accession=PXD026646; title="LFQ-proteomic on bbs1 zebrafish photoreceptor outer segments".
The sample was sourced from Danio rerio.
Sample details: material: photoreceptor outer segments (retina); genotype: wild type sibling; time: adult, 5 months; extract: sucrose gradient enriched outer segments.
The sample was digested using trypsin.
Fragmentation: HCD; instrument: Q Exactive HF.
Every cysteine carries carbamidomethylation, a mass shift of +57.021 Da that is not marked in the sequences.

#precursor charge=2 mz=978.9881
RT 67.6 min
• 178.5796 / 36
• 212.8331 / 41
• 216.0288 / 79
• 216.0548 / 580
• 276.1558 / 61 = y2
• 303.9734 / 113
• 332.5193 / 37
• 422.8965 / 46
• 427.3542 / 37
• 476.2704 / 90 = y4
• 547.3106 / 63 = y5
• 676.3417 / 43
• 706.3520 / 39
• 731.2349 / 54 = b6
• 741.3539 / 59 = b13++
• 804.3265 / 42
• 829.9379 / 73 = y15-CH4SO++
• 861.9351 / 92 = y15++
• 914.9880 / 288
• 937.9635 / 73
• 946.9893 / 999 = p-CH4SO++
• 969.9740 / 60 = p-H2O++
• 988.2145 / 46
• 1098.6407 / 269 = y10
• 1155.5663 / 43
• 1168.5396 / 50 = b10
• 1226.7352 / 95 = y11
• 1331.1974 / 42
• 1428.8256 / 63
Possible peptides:
#1 SFM[Oxidation]M[Oxidation]SDKPVLLEASLEK (99%)
Modified residues: oxidation on M3 and oxidation on M4
Molecular formula: C85H141N19O29S2
Calculated monoisotopic mass: 1955.9584 Da
Precursor mass error: +1.7 ppm
Share of listed intensity explained: 54%
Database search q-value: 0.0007
Species: Danio rerio
Order taken from the database: S1-F2, M3-D6, P8-L10, L11-E12, S14-L15, E16-K17